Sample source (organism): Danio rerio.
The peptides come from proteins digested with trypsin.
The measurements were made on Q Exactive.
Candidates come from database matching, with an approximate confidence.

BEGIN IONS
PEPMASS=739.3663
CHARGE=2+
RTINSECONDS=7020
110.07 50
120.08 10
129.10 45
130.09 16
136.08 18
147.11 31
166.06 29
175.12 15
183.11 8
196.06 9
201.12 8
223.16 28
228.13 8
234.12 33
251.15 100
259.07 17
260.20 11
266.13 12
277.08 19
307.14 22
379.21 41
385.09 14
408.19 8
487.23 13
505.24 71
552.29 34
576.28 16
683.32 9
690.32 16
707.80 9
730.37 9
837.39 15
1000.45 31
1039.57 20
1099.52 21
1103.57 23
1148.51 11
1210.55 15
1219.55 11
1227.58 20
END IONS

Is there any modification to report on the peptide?
Yes. Modification list: carbamidomethylation on C11.

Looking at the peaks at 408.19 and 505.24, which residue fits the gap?
Delta = 97.05; match: proline (P) (residue mass 97.05).

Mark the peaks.
110.07,imm. H
120.08,imm. F
129.10,y1-H2O
130.09,y1-NH3
136.08,imm. Y
147.11,y1
223.16,a2
228.13,QV internal
251.15,b2
266.13,HQ internal
307.14,y2
379.21,b3
408.19,y3
487.23,y4-H2O
505.24,y4
576.28,y5
690.32,y6
730.37,parent-H2O++
837.39,y7
1000.45,y8
1099.52,y9
1210.55,y10-NH3
1227.58,y10

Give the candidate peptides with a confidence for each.
LHQVYFNAPTC[Carbamidomethyl]K (0.99)